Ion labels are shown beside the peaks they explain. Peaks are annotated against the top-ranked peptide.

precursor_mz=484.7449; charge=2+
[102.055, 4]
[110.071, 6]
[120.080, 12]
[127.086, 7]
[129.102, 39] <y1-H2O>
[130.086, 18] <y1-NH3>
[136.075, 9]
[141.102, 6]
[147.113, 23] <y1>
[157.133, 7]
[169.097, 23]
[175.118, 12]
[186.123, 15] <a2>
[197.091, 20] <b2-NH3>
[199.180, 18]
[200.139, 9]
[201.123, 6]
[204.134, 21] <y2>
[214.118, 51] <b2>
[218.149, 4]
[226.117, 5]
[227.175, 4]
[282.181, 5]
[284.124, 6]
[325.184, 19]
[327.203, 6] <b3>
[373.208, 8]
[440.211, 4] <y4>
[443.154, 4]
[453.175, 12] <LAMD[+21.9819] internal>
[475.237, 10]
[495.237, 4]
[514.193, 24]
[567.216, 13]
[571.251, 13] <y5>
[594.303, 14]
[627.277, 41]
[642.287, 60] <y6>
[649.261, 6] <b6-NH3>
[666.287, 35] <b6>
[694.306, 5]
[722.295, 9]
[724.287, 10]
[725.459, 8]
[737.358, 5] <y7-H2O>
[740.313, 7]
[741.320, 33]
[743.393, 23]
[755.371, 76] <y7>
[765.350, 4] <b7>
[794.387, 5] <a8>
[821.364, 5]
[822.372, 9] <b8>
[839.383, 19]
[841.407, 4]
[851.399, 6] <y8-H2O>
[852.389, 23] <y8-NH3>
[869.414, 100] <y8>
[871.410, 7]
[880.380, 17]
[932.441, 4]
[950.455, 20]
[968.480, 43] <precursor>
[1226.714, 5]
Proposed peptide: VNLAMDVGK with a sodium ion in place of a proton (+21.982 Da); the site is not settled (prob. 90%)
Source protein: Pyruvate kinase PKM (Pkm, P52480); Organism: Mus musculus; Observed mass: 967.475 Da

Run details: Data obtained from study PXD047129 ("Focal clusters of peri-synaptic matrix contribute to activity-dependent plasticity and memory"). Biological source: Mus musculus. Digestion enzyme: trypsin. The measurements were made on Q Exactive HF.